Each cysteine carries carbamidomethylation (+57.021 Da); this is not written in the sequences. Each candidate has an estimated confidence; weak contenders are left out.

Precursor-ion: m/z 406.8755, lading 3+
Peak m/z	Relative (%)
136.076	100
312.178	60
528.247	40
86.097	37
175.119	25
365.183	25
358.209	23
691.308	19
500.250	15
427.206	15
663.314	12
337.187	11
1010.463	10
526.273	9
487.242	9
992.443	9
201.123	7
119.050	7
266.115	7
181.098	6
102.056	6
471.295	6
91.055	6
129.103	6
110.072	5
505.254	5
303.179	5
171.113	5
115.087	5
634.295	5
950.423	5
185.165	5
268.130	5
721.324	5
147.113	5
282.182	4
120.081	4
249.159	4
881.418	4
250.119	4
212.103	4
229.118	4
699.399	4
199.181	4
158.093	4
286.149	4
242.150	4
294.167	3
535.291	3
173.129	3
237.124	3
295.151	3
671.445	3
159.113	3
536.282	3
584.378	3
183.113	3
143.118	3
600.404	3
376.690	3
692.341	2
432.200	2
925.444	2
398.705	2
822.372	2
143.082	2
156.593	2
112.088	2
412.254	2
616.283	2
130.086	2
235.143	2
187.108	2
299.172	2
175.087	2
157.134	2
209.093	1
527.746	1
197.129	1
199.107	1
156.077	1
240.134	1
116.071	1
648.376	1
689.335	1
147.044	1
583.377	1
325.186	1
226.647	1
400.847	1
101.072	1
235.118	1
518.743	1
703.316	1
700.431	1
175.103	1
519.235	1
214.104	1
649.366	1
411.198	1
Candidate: TSALNWPHHR - fair
Observed mass: 1217.605 Da
Peak annotations: y2 (312.18), immonium L/I (86.10), y1 (175.12), b5 (487.24), immonium H (110.07), y1-NH3 (158.09), y2-H2O (294.17), y2-NH3 (295.15), y2^2 (156.59), immonium R-NH3 (112.09), ALN internal (299.17)

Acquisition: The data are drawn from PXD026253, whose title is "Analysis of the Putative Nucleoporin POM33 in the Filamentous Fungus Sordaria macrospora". Sample organism: Sordaria macrospora. Sample conditions: material: mycelium; medium: biomalt maize medium (BMM), liquid; time: 3 days growth; extract: anti-TagRFP-T pulldown, in-gel tryptic digest. Proteolysis: trypsin. Data were collected on Q Exactive HF. These are deconvoluted peaks, so an ion of higher charge, the precursor included, can appear at its 1+ m/z.